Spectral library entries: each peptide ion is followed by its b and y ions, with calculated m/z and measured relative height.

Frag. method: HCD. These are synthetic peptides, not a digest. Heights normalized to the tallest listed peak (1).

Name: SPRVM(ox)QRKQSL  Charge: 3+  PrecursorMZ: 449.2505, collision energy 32
132.102	0.646 = y1
219.134	0.665 = y2
341.193	0.101 = b3
436.232	0.225 = b7++
440.262	0.131 = b4
500.279	0.755 = b8++
503.279	0.127 = y8++
564.309	1.000 = b9++
581.330	0.098 = y9++
607.825	0.459 = b10++
629.856	0.241 = y10++

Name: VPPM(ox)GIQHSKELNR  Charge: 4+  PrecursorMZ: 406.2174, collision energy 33
175.119	0.482 = y1
197.128	0.321 = b2
289.162	0.295 = y2
295.163	0.083 = y7+++
330.195	0.080 = y5++
373.711	0.310 = y6++
394.551	0.039 = y10+++
402.246	0.477 = y3
442.241	0.584 = y7++
443.563	0.024 = y11+++
475.914	0.897 = y12+++
482.239	0.023 = b9++
483.250	0.026 = b13+++
506.270	0.264 = y8++
508.265	0.261 = y13+++
531.289	0.863 = y4
562.812	0.094 = y9++
591.323	1.000 = y10++
610.808	0.030 = b11++
611.322	0.040 = b6
659.383	0.618 = y5
664.841	0.418 = y11++
713.367	0.241 = y12++
739.381	0.023 = b7
746.416	0.934 = y6
883.474	0.324 = y7
1011.533	0.116 = y8
1181.639	0.040 = y10

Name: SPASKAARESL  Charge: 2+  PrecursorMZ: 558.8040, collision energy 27
132.102	0.038 = y1
185.092	0.361 = b2
256.129	0.367 = b3
343.161	0.346 = b4
385.219	0.045 = b8++
431.243	0.235 = y8++
449.741	0.190 = b9++
466.762	0.524 = y9++
471.256	0.217 = b5
493.257	0.445 = b10++
504.278	0.097 = y4
515.288	0.840 = y10++
542.293	0.186 = b6
575.315	0.331 = y5
646.352	1.000 = y6
774.447	0.447 = y7
861.479	0.812 = y8
932.516	0.483 = y9